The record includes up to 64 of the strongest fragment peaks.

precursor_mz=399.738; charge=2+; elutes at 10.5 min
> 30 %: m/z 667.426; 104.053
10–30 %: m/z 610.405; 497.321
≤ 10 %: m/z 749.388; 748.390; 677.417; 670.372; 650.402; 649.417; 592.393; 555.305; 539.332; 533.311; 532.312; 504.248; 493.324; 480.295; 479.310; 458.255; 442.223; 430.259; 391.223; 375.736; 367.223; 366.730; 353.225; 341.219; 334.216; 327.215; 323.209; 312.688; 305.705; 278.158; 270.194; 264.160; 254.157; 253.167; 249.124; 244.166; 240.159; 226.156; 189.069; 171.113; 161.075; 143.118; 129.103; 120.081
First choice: MGIRPPK (prob. 99%)
PTMs: none
Elemental formula: C35H63N11O8S
Monoisotopic mass: 797.4582 Da
Share of listed intensity explained: 82%
Backbone bonds with an ion: 5 of 6
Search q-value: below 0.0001
Organism: Methanococcus maripaludis
Observed mass: 797.461 Da
Order taken from the database: P6-K7
Interpreted peaks:
244.166 → y2
341.219 → y3
497.321 → y4
610.405 → y5
305.705 → y5(2+)
667.426 → y6
334.216 → y6(2+)
189.069 → b2
458.255 → b4
555.305 → b5
278.158 → b5(2+)
129.103 → y1-H2O
226.156 → y2-H2O
323.209 → y3-H2O
479.310 → y4-H2O
480.295 → y4-NH3
650.402 → y6-NH3
161.075 → a2
430.259 → a4
391.223 → precursor-NH3(2+)
143.118 → internal GI-CO
171.113 → internal GI
270.194 → internal IR
327.215 → internal GIR
104.053 → immonium M

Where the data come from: The study covers Nitratidesulfovibrio vulgaris str. Hildenborough and Methanococcus maripaludis S2. The sample: treatment: monoculture; material: whole cells; medium: CCMA medium, anaerobic, 37 °C; time: stationary phase. Protein cleavage by trypsin. The instrument in this experiment was Orbitrap Exploris 480; ions were fragmented by HCD.